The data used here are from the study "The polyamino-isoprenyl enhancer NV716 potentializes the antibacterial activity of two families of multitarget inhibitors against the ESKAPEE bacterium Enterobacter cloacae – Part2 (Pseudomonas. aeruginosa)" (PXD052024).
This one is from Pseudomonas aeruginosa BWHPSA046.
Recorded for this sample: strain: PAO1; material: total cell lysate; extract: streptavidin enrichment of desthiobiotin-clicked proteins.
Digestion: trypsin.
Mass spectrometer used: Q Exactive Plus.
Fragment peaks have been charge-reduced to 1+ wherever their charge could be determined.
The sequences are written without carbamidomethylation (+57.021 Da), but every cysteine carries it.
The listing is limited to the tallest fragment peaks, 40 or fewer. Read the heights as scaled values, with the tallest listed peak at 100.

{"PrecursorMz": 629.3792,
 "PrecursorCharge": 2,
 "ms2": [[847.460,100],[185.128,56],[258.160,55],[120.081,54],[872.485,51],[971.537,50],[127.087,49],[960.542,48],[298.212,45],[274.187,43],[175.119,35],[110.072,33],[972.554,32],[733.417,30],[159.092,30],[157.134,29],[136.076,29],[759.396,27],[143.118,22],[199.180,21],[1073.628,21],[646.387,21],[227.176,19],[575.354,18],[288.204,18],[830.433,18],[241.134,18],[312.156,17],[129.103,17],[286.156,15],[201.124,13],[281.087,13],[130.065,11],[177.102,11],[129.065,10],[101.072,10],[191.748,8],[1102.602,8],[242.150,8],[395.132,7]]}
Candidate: ALLLNSASSLLR - 0.99
Modifications: none
Formula: C55H100N16O17
Calculated monoisotopic mass: 1256.7452 Da
Matched intensity: 39%
Cleavages seen: 8 of 11
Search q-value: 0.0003
Precursor neutral mass: 1256.744 Da
Stretches of unproven order: A1-L2, S8-L10
Annotation: {"y8": 847.460, "b2": 185.128, "y9": 960.542, "b3": 298.212, "y1": 175.119, "y7": 733.417, "a2": 157.134, "y10": 1073.628, "y6": 646.387, "y5": 575.354, "y2": 288.204, "y8-NH3": 830.433}